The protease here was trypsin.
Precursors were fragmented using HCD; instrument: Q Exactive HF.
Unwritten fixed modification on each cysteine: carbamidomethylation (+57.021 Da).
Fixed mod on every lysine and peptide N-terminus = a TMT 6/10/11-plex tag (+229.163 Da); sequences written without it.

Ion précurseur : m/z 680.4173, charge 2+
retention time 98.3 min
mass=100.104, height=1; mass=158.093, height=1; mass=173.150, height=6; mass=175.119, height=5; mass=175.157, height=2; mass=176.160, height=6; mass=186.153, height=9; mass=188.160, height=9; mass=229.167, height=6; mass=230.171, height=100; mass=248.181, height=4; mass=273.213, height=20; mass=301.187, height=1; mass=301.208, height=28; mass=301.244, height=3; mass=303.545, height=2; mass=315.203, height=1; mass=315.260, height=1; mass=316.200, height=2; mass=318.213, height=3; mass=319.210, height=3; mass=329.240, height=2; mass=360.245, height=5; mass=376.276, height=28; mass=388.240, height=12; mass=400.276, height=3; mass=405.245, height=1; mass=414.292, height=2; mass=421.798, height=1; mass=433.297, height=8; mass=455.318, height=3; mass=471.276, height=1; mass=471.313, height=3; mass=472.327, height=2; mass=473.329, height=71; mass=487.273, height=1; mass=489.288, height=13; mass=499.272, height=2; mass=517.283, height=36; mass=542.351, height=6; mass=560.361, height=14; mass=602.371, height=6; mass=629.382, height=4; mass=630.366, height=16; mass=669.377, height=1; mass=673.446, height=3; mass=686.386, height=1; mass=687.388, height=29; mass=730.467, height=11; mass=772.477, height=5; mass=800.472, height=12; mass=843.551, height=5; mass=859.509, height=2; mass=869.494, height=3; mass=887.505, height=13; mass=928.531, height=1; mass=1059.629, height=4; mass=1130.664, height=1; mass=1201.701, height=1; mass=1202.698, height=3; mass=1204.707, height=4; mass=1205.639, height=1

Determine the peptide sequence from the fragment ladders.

The precursor at m/z 680.4173, charge 2+, has a neutral mass of 1358.820 Da.

y series from the C-terminal end, starting value H2O + H+ (19.018):
y1 376.276: +357.258 = K(+229.16)
y2 473.329: +97.053 = P
y3 560.361: +87.032 = S
y4 673.446: +113.085 = L/I
y5 730.467: +57.021 = G
y6 843.551: +113.084 = L/I
y8 1059.629: +216.078 = a gap, perhaps D + T, or E + S
From the last y ion to the whole peptide (MH+): 300.20 = A with the terminal +229.16

We read the b series from the N-terminus, starting from a proton (1.007):
b1 301.208: +300.201 = A with the terminal +229.16
b2 388.240: +87.032 = S
b3 517.283: +129.043 = E
b4 630.366: +113.083 = L/I
b5 687.388: +57.022 = G
b6 800.472: +113.084 = L/I
b7 887.505: +87.033 = S
What is left from the last b ion to MH+ less water: 454.31 = a gap, perhaps K(+229.16) + P

The peptide matched here is ASELGLSPK; its mass is calculated as 1358.818 Da. The mass differences alone cannot distinguish L from I.

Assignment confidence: very high
Annotated peaks: 230.171 (intact tag); 473.329 (y2); 517.283 (b3); 687.388 (b5); 376.276 (y1); 301.208 (b1); 273.213 (a1); 630.366 (b4); 560.361 (y3); 489.288 (a3); 887.505 (b7); 800.472 (b6); 388.240 (b2); 730.467 (y5); 542.351 (y3-18); 602.371 (a4); 772.477 (a6); 360.245 (a2); 843.551 (y6); 1059.629 (y8); 869.494 (b7-18); 455.318 (y2-18); 673.446 (y4); 859.509 (a7); 499.272 (b3-18); 669.377 (b5-18)